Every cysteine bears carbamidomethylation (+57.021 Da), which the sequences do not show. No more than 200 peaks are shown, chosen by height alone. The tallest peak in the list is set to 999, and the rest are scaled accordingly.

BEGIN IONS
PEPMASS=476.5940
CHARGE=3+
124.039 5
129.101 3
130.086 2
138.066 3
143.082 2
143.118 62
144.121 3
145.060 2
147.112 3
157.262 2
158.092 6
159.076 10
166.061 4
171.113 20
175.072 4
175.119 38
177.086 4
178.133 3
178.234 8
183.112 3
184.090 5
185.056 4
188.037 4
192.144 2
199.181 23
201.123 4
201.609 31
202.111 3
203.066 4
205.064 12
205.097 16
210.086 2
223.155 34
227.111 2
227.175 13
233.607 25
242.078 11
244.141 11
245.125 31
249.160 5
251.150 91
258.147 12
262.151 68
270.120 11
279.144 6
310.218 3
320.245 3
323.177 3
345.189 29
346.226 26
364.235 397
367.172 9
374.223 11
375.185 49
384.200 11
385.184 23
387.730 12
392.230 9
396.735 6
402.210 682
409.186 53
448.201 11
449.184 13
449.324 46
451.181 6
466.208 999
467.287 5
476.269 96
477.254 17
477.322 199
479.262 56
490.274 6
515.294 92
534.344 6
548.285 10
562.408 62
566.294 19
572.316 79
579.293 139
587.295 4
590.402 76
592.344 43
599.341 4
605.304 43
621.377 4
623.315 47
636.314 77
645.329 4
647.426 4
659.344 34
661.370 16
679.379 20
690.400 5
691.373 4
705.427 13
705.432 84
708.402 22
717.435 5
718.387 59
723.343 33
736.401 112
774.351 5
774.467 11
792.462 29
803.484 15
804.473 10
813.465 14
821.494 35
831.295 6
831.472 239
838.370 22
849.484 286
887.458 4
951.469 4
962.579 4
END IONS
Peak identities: y1 +R 175.12 | y2 +S 262.15 | y3 +M(ox) 409.19 | y3^2 205.10 | y4 +G 466.21 | y4^2 233.61 | y5 +I 579.29 | y6 +G 636.31 | y7 +S 723.34 | y8 +D 838.37 | b2 +LL 227.18 | b3 +H 364.24 | b5 +II 590.40 | b6 +D 705.43 | b7 +S 792.46 | b7^2 396.74 | b8 +G 849.48 | y1-NH3 158.09 | y2-H2O 244.14 | y2-NH3 245.13 | y3-CH4SO 345.19 | y4-CH4SO 402.21 | y4-H2O 448.20 | y4-NH3 449.18 | y4-CH4SO^2 201.61 | y5-CH4SO 515.29 | y6-CH4SO 572.32 | y7-CH4SO 659.34 | y9-CH4SO 887.46 | b3-H2O 346.23 | b7-H2O^2 387.73 | b8-H2O 831.47 | a2 199.18 | a5 562.41 | a8 821.49 | internal-GI-CO 143.12 | internal-SG 145.06 | internal-GI 171.11 | internal-DS-CO 175.07 | internal-DS-H2O 185.06 | internal-DS 203.07 | internal-GM(ox) 205.06 | internal-LH-CO 223.16 | internal-LH 251.15 | internal-SGI 258.15 | internal-LHII 477.32 | internal-HIID 479.26 | internal-GI-CO isotope 144.12 | y4-CH4SO^2 isotope 202.11
Possible peptides:
1) LLHIIDSGIGM(ox)SR 99%
PTMs: oxidation on M11
Calculated mass: 1426.7602 Da
Mass error: -0.0 ppm
Explained intensity: 81%
Bond coverage: 10 of 12
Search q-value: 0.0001
Organism: Trichoplusia ni

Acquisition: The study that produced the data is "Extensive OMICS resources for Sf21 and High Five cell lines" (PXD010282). The study covers Spodoptera frugiperda and Trichoplusia ni. Sample conditions: strain: High Five; material: cells; extract: tryptic peptides, high pH reversed-phase prefractionated; method: MaxQuant Andromeda peak list, HCD FTMS. Proteins were subjected to digestion with trypsin. Fragment m/z values are singly charged equivalents where a charge could be assigned, and as recorded otherwise.